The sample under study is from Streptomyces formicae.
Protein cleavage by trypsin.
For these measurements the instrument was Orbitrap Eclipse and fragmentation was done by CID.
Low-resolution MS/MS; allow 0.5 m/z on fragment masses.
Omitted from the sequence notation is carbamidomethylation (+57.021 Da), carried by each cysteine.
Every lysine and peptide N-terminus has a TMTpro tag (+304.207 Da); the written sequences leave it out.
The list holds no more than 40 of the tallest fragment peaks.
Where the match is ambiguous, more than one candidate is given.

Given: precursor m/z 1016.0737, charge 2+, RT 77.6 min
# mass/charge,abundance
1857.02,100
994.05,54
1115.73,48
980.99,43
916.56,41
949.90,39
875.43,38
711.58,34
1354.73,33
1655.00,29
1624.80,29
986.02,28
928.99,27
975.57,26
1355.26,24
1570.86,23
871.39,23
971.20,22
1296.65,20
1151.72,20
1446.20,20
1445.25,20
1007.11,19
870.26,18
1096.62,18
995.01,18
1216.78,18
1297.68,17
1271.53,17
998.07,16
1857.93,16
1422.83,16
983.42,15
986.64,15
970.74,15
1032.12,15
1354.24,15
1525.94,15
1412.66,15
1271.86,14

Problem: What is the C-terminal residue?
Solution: R, arginine.

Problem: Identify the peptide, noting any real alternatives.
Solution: RVAELLETPVIESDR
Assignment confidence: 99%

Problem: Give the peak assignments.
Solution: 916.56 (y8) | 1271.86 (y11) | 1570.86 (y14) | 986.64 (b6) | 1115.73 (b7) | 1216.78 (b8) | 1525.94 (b11) | 1655.00 (b12) | 1857.02 (b14) | 1007.11 (precursor-H2O++) | 1857.93 (b14 isotope)